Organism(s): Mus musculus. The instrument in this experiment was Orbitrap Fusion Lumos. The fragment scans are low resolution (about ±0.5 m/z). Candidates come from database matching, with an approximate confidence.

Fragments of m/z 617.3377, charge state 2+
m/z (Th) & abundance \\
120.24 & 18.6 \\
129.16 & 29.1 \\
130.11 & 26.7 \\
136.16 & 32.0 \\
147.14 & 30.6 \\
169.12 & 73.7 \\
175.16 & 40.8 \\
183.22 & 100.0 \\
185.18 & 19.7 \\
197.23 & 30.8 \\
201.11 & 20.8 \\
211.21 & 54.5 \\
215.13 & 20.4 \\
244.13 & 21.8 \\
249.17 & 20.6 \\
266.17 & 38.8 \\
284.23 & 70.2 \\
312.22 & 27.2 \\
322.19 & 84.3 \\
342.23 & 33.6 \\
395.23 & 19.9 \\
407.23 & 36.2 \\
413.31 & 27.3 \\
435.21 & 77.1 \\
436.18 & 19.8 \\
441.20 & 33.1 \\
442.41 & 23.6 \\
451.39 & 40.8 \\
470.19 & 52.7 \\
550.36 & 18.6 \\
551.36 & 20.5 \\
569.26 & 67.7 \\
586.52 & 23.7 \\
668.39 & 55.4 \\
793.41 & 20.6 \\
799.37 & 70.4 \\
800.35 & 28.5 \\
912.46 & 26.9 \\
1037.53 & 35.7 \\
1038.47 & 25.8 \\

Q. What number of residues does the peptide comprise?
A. 11 residues in total.

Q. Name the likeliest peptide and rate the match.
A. {"[Ammonia-loss]-QLPLMVVGEHK": "99%"}

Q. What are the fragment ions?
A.
129.16  y1-H2O
147.14  y1
197.23  a2
266.17  y2-H2O
284.23  y2
322.19  b3
395.23  y3-H2O
407.23  a4
413.31  y3
435.21  b4
436.18  b4 13C
470.19  y4
551.36  y5-H2O
569.26  y5
668.39  y6
793.41  a8
799.37  y7
800.35  y7 13C
912.46  y8

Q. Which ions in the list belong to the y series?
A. y1, y2, y3, y4, y5, y6, y7 and y8.

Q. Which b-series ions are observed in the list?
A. b3 and b4.

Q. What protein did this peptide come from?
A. WD repeat-containing protein 47 (Wdr47, Q8CGF6), residues 879 to 889.

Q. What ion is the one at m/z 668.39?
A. At m/z 668.39 the ion is y6, which denotes the last 6 residues (VVGEHK), charge 1+.